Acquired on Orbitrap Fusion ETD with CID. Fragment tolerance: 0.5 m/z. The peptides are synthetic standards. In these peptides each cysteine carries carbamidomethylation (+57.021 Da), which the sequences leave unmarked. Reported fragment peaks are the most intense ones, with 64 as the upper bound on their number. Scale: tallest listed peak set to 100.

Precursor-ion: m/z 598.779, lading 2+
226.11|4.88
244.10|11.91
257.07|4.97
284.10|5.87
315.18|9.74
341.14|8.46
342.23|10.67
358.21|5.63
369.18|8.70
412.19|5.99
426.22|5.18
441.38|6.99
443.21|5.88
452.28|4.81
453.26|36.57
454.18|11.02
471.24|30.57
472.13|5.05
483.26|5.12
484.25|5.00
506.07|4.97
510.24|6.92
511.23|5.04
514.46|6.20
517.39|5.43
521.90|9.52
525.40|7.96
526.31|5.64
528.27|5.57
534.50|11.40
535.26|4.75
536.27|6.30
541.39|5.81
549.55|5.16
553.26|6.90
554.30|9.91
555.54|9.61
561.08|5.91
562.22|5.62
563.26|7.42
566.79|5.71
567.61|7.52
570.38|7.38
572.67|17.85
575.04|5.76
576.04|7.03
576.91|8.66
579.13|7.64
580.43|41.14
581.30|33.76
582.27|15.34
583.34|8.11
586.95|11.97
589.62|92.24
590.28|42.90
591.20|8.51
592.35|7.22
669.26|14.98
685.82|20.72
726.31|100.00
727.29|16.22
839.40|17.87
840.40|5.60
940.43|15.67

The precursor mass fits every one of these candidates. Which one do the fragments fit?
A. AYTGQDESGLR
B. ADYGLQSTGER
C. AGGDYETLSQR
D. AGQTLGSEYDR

The answer is D.

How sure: near certain, 99%
Ion assignments: 453.26 y3, 582.27 y4, 669.26 y5, 726.31 y6, 839.40 y7, 940.43 y8, 563.26 y10^2, 257.07 b3, 358.21 b4, 471.24 b5, 528.27 b6, 554.30 y10-H2O^2, 341.14 b4-NH3, 510.24 b6-H2O, 589.62 parent-H2O^2, 454.18 y3 isotope, 472.13 b5 isotope, 840.40 y7 isotope